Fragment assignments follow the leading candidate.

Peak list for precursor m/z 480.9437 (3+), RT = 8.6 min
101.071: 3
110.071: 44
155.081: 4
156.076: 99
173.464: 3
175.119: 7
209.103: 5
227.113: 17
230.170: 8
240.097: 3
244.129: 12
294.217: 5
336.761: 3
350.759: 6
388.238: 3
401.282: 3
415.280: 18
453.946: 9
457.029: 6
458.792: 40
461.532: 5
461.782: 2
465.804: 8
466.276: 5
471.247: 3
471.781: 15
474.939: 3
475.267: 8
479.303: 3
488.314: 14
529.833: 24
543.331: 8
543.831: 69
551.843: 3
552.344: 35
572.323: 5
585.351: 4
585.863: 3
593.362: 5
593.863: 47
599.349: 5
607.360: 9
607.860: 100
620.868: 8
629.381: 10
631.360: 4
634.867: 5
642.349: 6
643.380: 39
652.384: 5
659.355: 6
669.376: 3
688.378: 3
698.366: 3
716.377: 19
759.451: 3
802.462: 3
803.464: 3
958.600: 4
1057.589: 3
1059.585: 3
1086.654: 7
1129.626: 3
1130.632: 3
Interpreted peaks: 101.07 -> Imm-Q, 110.07 -> Imm-H, 156.08 -> y1, 209.10 -> y2-H2O, 227.11 -> y2, 230.17 -> cleaved tag, 294.22 -> b1++, 350.76 -> b2++, 415.28 -> b3++, 474.94 -> parent-H2O+++, 475.27 -> parent-NH3+++, 543.83 -> b5++, 599.35 -> b6-NH3++, 607.86 -> b6++, 634.87 -> b7-NH3++, 643.38 -> b7++, 958.60 -> b4, 1086.65 -> b5
Peptide call: [TMT6plex]-K[TMT6plex]LEEQQAH
Match confidence: 99%
Mods: a TMT 6/10/11-plex tag on the N-terminus and a TMT 6/10/11-plex tag on K1 | Explained intensity: 54% | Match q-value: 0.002 | Protein: ATPase inhibitor, mitochondrial (CTHT_0054400, G0SBQ4) | Termini: one end was not made by the enzyme | Stretches of unproven order: none

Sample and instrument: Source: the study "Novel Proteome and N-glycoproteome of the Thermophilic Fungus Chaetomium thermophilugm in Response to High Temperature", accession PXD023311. The sample analysed here came from Thermochaetoides thermophila. Cleaved with trypsin. The peptide ions were fragmented by HCD; the mass spectrometer was Q Exactive Plus.